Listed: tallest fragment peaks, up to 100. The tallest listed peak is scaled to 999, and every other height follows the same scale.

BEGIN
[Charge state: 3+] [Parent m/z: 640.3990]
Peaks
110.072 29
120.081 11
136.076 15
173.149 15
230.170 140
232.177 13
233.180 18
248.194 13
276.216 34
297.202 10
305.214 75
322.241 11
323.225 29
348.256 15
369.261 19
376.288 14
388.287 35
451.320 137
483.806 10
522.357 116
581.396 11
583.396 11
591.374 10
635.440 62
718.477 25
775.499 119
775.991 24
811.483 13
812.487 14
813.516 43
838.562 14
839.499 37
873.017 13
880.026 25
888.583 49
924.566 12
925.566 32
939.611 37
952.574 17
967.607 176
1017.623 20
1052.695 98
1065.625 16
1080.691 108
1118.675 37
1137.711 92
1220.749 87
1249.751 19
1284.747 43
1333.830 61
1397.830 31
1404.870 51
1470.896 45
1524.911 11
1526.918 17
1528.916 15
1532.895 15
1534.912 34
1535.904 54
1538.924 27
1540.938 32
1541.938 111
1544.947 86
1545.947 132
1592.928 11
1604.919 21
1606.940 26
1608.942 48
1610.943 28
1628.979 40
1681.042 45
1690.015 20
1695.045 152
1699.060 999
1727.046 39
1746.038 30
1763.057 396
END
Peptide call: (tmtpro)-K(tmtpro)TEIGM(ox)LAK(tmtpro), 99%
Modifications: a TMTpro tag on the N-terminus, a TMTpro tag on K1, oxidation on M6 and a TMTpro tag on K9 | Mass error: +0.5 ppm | Cleavages seen: 8 of 8 | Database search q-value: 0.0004 | Protein: GTP:AMP phosphotransferase AK3, mitochondrial (AK3, A0A9F2R087) | Position in protein: 49-57 | Precursor neutral mass: 1918.175 Da | Order taken from the database: none
Identified fragments: 305.214 -> intact tag; 369.261 -> b(1)++; 451.320 -> y(1); 522.357 -> y(2); 635.440 -> y(3); 718.477 -> y(4)-CH4SO; 775.499 -> y(5)-CH4SO; 838.562 -> b(2); 839.499 -> y(5); 888.583 -> y(6)-CH4SO; 939.611 -> a(3); 952.574 -> y(6); 967.607 -> b(3); 1017.623 -> y(7)-CH4SO; 1052.695 -> a(4); 1080.691 -> b(4); 1118.675 -> y(8)-CH4SO; 1137.711 -> b(5); 1220.749 -> b(6)-CH4SO; 1284.747 -> b(6); 1333.830 -> b(7)-CH4SO; 1397.830 -> b(7); 1404.870 -> b(8)-CH4SO

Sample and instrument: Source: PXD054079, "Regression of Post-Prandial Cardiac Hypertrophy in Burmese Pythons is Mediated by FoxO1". The sample was prepared from Python bivittatus. Conditions of this sample: material: heart ventricle tissue; mixed: pooled feeding timepoints (TMT multiplex). The digesting enzyme was trypsin. Note that the instrument was Q Exactive HF-X. The peak lists were processed by MaxQuant, which moves fragments of known charge to their 1+ m/z.